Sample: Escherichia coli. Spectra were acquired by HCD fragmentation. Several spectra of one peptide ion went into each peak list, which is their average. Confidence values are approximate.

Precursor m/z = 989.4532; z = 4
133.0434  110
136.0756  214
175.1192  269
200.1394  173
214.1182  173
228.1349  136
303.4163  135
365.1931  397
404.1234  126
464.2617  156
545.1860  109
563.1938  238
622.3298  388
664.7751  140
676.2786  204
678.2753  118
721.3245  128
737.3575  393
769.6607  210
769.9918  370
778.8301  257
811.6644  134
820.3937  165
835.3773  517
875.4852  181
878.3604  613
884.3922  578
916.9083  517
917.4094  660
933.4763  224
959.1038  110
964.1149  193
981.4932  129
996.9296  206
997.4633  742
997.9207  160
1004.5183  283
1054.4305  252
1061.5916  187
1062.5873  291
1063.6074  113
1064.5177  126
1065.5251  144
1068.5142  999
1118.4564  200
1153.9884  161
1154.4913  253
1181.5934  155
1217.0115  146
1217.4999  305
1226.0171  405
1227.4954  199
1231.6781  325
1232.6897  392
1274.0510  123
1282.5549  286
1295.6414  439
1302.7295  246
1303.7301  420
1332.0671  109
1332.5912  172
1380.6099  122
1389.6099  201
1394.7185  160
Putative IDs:
#1 QDRDTFDPTHDLDLYC[+57.0215]DQASGLVN[+0.9840]IAIM[+15.9949]DGTVWR (confidence 90%)
Modifications: carbamidomethylation on C16, deamidation on N24 and oxidation on M28; Molecular formula: C169H256N46O60S2; Explained intensity: 43%; Bonds covered: 16 of 33; Order taken from the database: Q1-D7, P8-D11, S20-G21, A26-W33
Ion assignments: 175.1192 is y1 +R, 1064.5177 is y9, 878.3604 is b7, 664.7751 is b11++, 721.3245 is b12++ +L, 778.8301 is b13++ +D, 835.3773 is b14++ +L, 916.9083 is b15++ +Y, 996.9296 is b16++ +C[+57.0215], 1054.4305 is b17++ +D, 1118.4564 is b18++ +Q, 1153.9884 is b19++ +A, 769.6607 is b19+++, 1226.0171 is b21++ +SG, 1282.5549 is b22++ +L, 1332.0671 is b23++ +V, 1389.6099 is b24++ +N[+0.9840], 1217.0115 is b21-H2O++, 1217.4999 is b21-NH3++, 1274.0510 is b22-NH3++, 1380.6099 is b24-H2O++, 404.1234 is internal-C[+57.0215]DQ, 133.0434 is imm(C(cam)), 136.0756 is imm(Y), 769.9918 is b19+++ isotope, 917.4094 is b15++ isotope, 1065.5251 is y9 isotope, 1154.4913 is b19++ isotope